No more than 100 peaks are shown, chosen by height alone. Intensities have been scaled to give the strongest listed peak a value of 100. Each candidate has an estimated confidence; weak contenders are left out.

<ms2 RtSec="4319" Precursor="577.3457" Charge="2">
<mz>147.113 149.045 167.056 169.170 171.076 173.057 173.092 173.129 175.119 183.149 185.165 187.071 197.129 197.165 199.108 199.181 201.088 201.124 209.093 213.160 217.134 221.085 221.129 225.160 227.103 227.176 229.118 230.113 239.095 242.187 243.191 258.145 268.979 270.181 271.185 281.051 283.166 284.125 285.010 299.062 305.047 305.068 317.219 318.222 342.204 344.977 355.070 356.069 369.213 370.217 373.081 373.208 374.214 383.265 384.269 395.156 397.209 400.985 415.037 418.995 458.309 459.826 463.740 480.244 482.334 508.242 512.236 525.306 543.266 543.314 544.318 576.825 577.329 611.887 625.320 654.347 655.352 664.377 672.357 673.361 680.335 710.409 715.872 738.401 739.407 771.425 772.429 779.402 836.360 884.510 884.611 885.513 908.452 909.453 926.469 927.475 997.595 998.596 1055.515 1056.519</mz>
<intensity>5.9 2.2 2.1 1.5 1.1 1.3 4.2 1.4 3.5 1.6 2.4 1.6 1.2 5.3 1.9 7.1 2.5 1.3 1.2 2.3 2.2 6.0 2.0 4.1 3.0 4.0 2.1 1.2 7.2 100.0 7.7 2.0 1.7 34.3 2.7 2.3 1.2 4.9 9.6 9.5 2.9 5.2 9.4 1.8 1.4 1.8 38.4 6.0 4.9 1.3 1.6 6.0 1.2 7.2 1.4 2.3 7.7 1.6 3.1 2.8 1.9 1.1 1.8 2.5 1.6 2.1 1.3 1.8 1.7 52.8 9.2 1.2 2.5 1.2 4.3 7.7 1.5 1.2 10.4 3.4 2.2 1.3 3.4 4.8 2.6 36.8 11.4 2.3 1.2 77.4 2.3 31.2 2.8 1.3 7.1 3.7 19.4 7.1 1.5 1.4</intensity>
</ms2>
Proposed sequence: [Carbamidomethyl]-VLIVEPEGIK
Conf.: 0.85
Alternatives: something else 0.15
Formula: C53H92N12O16 | Calculated monoisotopic mass: 1152.6754 Da | Matched intensity: 69% | Observed mass: 1152.677 Da | Stretches of unproven order: P6-E7, G8-I9
Ion assignments:
m/z 147.113: y1 +K
m/z 317.219: y3 +GI
m/z 543.314: y5 +PE
m/z 672.357: y6 +E
m/z 771.425: y7 +V
m/z 884.510: y8 +I
m/z 997.595: y9 +L
m/z 270.181: b2 +[Carbamidomethyl]-VL
m/z 383.265: b3 +I
m/z 482.334: b4 +V
m/z 525.306: y5-H2O
m/z 654.347: y6-H2O
m/z 242.187: a2
m/z 185.165: int(IV-CO)
m/z 187.071: int(EG)
m/z 199.108: int(EP-CO)
m/z 199.181: int(LI-CO)
m/z 201.124: int(VE-CO)
m/z 209.093: int(EP-H2O)
m/z 213.160: int(IV)
m/z 227.103: int(EP)
m/z 227.176: int(LI)
m/z 229.118: int(VE)
m/z 284.125: int(PEG)
m/z 342.204: int(IVE)
m/z 397.209: int(PEGI)
m/z 243.191: a2 13C
m/z 271.185: b2 13C
m/z 318.222: y3 13C
m/z 384.269: b3 13C
m/z 544.318: y5 13C
m/z 655.352: y6-H2O 13C
m/z 673.361: y6 13C
m/z 772.429: y7 13C
m/z 885.513: y8 13C
m/z 998.596: y9 13C

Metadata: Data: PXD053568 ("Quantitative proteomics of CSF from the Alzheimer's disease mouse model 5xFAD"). organism=Mus musculus. Experimental condition: material: cerebrospinal fluid. Proteins were cut into peptides with trypsin. How were the spectra acquired? On Q Exactive HF, using HCD.